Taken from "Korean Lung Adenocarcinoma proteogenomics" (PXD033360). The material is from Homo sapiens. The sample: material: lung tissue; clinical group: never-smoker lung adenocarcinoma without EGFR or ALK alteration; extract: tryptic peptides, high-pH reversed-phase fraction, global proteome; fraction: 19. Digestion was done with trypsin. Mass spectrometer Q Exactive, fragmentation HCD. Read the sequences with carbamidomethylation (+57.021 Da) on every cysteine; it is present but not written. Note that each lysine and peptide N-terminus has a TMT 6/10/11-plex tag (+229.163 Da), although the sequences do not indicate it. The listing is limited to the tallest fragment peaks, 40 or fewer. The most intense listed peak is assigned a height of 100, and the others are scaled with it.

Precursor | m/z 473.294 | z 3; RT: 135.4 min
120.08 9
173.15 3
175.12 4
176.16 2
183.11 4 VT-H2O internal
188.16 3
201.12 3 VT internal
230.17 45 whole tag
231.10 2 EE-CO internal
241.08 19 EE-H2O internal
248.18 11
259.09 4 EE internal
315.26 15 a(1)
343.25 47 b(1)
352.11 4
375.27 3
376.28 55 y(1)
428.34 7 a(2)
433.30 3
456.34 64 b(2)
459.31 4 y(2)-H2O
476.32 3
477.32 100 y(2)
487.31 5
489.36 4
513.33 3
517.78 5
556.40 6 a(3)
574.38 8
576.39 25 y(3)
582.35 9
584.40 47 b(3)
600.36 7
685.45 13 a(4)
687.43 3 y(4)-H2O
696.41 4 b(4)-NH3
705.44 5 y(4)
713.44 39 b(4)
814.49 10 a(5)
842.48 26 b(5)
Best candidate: LLQEEVTK (99%)
Formula: C58[13C]8H114N12[15N]2O19
Bonds covered: 7 of 7
Species: Homo sapiens